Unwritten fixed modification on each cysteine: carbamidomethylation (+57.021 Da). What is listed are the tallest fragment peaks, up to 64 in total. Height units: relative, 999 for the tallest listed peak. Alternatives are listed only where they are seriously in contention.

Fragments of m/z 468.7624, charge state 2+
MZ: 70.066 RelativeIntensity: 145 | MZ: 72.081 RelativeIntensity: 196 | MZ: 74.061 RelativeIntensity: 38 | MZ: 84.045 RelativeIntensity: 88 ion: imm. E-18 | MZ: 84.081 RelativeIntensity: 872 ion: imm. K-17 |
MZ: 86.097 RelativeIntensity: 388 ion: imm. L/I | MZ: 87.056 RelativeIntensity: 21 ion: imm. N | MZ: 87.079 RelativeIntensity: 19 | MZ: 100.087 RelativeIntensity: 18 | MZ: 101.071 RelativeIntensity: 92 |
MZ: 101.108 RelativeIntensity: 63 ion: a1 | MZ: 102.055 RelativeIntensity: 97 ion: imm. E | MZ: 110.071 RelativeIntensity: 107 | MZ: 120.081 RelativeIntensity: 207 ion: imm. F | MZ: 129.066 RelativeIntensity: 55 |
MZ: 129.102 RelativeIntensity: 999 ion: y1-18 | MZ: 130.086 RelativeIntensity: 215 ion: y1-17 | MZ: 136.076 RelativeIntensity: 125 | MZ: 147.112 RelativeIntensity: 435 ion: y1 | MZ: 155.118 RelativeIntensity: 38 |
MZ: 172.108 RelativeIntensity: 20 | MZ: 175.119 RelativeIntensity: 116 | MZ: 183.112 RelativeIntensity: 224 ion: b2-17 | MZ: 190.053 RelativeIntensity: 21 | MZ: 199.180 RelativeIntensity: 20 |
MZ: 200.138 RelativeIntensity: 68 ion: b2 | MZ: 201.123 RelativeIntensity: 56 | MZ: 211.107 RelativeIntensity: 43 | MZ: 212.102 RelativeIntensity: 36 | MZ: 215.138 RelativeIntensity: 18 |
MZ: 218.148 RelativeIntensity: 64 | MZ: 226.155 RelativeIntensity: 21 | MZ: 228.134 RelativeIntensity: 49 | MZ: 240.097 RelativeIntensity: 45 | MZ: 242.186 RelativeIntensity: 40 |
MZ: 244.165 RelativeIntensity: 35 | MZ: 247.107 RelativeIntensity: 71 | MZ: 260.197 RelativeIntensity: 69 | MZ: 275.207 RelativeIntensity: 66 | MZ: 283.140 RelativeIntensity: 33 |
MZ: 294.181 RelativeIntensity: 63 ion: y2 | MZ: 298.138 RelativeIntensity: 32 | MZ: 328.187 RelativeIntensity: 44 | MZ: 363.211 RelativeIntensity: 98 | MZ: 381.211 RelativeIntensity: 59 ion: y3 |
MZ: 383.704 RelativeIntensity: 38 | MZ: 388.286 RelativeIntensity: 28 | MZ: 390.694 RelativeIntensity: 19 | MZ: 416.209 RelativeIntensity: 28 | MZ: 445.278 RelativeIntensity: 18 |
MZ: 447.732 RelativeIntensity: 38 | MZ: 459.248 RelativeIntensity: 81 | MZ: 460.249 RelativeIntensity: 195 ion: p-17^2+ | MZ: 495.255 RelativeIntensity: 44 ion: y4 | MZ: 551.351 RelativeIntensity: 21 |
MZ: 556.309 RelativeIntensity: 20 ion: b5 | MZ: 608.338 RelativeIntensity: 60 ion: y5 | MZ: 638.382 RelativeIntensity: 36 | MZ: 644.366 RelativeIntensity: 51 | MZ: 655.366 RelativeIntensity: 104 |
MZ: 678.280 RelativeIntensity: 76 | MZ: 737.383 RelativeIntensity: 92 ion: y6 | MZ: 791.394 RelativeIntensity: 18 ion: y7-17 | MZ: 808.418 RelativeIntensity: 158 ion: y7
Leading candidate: KAELNSFK
Confidence in the match: high
Molecular formula: C42H69N11O13 | Intensity explained: 65% | Backbone bonds with an ion: 7 of 7 | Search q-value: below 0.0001 | Neutral mass: 935.510 Da | Residues the ladder does not order: none

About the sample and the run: In terms of species, the sample is from Nasonia vitripennis. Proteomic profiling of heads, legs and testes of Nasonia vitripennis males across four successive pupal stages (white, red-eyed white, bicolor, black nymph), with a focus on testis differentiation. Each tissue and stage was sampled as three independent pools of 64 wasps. Digest: trypsin. Acquisition was done on Q Exactive HF.